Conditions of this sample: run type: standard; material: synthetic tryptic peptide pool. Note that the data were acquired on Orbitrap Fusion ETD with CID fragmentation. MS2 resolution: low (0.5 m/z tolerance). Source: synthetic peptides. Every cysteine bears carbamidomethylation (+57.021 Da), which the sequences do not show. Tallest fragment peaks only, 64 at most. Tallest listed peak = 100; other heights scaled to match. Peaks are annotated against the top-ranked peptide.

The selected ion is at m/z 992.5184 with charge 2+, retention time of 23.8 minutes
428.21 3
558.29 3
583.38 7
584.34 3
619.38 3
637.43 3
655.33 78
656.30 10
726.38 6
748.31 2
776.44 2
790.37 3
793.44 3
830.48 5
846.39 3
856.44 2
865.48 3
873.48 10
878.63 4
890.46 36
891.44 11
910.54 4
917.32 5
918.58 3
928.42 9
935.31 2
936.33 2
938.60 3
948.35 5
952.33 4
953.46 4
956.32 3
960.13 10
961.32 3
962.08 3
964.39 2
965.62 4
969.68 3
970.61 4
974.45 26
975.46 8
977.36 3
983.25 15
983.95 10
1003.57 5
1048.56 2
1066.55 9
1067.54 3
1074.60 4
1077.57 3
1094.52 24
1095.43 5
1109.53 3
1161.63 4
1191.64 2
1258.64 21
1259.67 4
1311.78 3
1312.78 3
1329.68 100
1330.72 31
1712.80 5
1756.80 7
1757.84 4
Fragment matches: 655.33 = b7+ | 656.30 = b7+ isotope | 726.38 = b8+ | 776.44 = y8-NH3+ | 793.44 = y8+ | 830.48 = y18++ | 873.48 = y9-NH3+ | 890.46 = y9+ | 891.44 = y9+ isotope | 910.54 = b10+ | 964.39 = b11-NH3+ | 983.25 = precursor-H2O++ | 1003.57 = y10+ | 1066.55 = a12+ | 1074.60 = y11+ | 1077.57 = b12-NH3+ | 1094.52 = b12+ | 1095.43 = b12+ isotope | 1161.63 = y12+ | 1191.64 = b13+ | 1258.64 = y13+ | 1259.67 = y13+ isotope | 1311.78 = y14-H2O+ | 1329.68 = y14+ | 1330.72 = y14+ isotope | 1712.80 = b19+ | 1756.80 = y19+ | 1757.84 = y19+ isotope
Plausible peptides: {"ARPAGSDAPSALPPPAAGQPR": "fairly high, 90%"}
Error: -3.2 ppm
Backbone bonds with an ion: 10 of 20
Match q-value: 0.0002
Observed mass: 1983.022 Da
Residues whose order the peaks leave open: A1-R2, A4-D7, P14-Q19, P20-R21